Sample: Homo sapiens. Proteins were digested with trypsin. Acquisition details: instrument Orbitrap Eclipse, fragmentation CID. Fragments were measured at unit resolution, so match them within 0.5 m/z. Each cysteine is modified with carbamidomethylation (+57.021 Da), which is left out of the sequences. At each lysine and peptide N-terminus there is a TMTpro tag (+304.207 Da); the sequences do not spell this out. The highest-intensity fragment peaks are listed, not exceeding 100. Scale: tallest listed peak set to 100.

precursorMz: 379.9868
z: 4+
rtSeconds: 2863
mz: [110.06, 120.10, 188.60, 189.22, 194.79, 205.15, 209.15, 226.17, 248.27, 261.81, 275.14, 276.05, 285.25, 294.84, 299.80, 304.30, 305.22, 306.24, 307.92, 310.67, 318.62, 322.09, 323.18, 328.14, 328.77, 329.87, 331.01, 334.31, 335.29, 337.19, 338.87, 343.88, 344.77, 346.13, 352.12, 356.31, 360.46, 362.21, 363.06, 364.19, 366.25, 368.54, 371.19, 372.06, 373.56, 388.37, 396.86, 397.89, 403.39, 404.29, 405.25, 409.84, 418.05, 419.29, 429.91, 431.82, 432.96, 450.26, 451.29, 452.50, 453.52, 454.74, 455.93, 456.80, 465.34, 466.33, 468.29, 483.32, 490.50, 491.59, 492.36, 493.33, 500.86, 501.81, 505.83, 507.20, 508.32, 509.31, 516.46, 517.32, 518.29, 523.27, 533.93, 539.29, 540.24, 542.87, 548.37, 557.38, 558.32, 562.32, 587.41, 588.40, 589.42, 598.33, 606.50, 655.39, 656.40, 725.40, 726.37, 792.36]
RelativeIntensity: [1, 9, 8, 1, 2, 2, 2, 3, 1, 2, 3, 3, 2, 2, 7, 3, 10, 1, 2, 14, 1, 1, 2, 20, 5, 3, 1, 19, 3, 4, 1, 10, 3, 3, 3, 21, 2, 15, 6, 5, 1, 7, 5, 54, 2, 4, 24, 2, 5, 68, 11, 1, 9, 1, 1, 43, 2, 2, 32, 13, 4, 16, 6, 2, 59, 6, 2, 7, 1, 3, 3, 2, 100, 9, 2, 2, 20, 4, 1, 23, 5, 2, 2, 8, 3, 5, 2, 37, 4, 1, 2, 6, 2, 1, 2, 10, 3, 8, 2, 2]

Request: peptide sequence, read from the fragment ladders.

The precursor at m/z 379.9868 with charge 4+ has a neutral mass of 1515.918 Da.

From a start of water plus a proton (19.018), the y ions read from the C-terminal end:
y1 451.29: +432.27 = K(+304.21)
y2 508.32: +57.03 = G
y3 655.39: +147.07 = F
Subtracting the last y ion from MH+: 861.54 = residues not identified by this step

b series | from N-terminus | start H+ (1.007):
b1 404.29: +403.28 = V with the terminal +304.21
b2 517.32: +113.03 = L/I
b3 588.40: +71.08 = A
b4 725.40: +137.00 = H

From b 725.40, y 655.39 and the neutral mass: 137.14 = H

The peptide matched here is VLAHHFGK; its mass is calculated as 1515.917 Da. These steps cannot tell L from I.

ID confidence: 99%
Peak labels: 120.10 is Imm-F; 310.67 is y5+++; 328.14 is y3++; 334.31 is y6+++; 356.31 is b7+++; 372.06 is y7+++; 396.86 is y4++; 404.29 is b1; 405.25 is b1 13C; 431.82 is b5++; 451.29 is y1; 465.34 is y5++; 500.86 is y6++; 508.32 is y2; 509.31 is y2 13C; 517.32 is b2; 518.29 is b2 13C; 533.93 is b7++; 557.38 is y7++; 588.40 is b3; 589.42 is b3 13C; 655.39 is y3; 656.40 is y3 13C; 725.40 is b4; 726.37 is b4 13C